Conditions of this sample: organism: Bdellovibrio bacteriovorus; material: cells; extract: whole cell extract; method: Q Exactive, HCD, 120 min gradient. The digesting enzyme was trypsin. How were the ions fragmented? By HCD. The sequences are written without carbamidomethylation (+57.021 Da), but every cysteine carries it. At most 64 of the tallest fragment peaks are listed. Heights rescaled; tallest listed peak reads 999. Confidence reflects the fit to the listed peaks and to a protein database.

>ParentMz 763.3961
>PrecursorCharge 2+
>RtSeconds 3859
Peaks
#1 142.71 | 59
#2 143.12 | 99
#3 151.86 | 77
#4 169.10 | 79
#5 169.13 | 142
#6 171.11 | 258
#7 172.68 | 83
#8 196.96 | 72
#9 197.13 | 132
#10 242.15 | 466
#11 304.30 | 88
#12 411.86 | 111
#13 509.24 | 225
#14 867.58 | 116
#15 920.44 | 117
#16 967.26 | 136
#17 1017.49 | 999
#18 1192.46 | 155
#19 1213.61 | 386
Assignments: y10 at 920.44, y11 at 1017.49, y11^2 at 509.24, y13 at 1213.61, b2 at 171.11, b3 at 242.15, a2 at 143.12, int(AP) at 169.10, int(PV-CO) at 169.13, int(PV) at 197.13
Best match: AVAAPVPEADASSAAAK
Assignment confidence: strong
Elemental formula: C65H108N18O24; Theoretical neutral mass: 1524.7784 Da; Share of listed intensity explained: 76%; Bonds covered: 5 of 16; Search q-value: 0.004; Protein: Translation initiation factor IF-2 (infB, Q6MMS6); Cleavage: one end was not made by the enzyme; Residues whose order the peaks leave open: A1-V2, P5-V6, E8-K17